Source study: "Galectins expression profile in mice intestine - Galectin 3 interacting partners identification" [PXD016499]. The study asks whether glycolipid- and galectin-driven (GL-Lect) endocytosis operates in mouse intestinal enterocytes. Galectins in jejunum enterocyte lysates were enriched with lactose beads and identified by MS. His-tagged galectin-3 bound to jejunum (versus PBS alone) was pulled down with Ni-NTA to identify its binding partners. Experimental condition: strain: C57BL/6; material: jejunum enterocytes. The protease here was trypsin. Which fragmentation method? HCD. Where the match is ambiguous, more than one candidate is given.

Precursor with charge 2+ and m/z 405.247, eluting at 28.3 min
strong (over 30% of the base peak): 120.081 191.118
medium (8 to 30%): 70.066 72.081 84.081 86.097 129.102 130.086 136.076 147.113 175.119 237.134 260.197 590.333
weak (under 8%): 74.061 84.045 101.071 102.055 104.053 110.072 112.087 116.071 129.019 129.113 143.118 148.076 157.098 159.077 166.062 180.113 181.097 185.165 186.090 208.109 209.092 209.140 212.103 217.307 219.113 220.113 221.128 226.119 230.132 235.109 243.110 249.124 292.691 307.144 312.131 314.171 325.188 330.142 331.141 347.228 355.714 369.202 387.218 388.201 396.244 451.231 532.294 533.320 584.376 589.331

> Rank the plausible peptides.
QPPQVLK
Confidence: highly likely, 90%
Close rivals: none

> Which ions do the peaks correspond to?
imm(P) 70.066; imm(V) 72.081; imm(Q-17) 84.045; imm(K-17) 84.081; imm(L/I) 86.097; a1 101.071; y1-18 129.102; y1-17 130.086; y1 147.113; b2-18 208.109; b2-17 209.092; b2 226.119; y2 260.197; y5^2 292.691; internal PQV 325.188; parent-18^2 396.244; b4 451.231; b5-18 532.294; y5 584.376

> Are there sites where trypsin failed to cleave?
None.

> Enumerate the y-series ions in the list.
y1, y2 and y5.

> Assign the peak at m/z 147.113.
m/z 147.113 represents y1, namely the last residue (K), charge 1+.